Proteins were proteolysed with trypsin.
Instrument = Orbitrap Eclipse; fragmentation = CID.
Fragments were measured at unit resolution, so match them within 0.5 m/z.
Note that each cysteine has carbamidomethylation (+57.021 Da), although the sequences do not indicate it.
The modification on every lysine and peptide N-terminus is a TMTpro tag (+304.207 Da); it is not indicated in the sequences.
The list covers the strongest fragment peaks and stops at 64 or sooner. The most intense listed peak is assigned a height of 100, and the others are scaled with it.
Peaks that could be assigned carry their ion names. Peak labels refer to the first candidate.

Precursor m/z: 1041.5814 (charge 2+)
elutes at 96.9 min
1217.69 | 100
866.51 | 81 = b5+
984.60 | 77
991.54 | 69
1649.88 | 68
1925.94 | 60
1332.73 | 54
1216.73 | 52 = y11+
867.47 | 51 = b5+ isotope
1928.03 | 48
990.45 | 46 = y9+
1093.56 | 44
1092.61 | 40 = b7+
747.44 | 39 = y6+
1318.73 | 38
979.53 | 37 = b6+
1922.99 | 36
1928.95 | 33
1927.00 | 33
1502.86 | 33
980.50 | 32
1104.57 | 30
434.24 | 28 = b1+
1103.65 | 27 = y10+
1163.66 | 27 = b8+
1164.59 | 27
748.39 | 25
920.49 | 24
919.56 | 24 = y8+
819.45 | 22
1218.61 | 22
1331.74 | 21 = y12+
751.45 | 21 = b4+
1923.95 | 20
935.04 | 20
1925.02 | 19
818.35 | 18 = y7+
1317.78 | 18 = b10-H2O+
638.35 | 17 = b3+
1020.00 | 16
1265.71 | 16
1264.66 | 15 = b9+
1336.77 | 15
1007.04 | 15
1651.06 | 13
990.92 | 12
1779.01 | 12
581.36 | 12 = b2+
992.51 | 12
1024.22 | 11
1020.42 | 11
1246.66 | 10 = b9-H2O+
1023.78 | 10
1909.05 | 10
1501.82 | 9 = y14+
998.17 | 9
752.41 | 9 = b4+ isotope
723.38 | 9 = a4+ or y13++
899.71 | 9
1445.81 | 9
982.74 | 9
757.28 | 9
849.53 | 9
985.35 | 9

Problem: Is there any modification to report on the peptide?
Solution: No modifications to list.

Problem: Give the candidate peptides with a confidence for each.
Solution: EFGLDLIATAPNVVYR - confident, 99%